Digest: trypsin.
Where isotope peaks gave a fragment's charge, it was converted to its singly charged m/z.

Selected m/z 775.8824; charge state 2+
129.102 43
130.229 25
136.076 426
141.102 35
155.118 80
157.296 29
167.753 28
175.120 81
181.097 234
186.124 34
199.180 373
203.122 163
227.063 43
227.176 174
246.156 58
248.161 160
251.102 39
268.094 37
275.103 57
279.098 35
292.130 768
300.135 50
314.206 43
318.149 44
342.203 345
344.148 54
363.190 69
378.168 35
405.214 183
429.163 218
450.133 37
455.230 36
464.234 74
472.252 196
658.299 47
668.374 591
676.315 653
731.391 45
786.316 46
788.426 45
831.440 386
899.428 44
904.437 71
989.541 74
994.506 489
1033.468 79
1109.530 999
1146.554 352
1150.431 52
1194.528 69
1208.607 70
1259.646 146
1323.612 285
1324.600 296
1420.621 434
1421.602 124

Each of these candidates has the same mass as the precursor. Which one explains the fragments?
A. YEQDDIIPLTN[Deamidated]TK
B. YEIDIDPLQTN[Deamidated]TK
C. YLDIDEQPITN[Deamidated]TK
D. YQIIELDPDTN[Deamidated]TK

D, sequence YQIIELDPDTN[Deamidated]TK. Tally of matched b and y ions: 3 for A, 3 for B, 3 for C and 10 for D.

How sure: 99%
Assigned peaks: 129.102: y1-H2O; 136.076: immonium Y; 248.161: y2; 275.103: b2-NH3; 292.130: b2; 363.190: y3; 405.214: b3; 429.163: internal DPDT; 464.234: y4; 658.299: y6-H2O; 676.315: y6; 904.437: y8; 1033.468: y9; 1146.554: y10; 1259.646: y11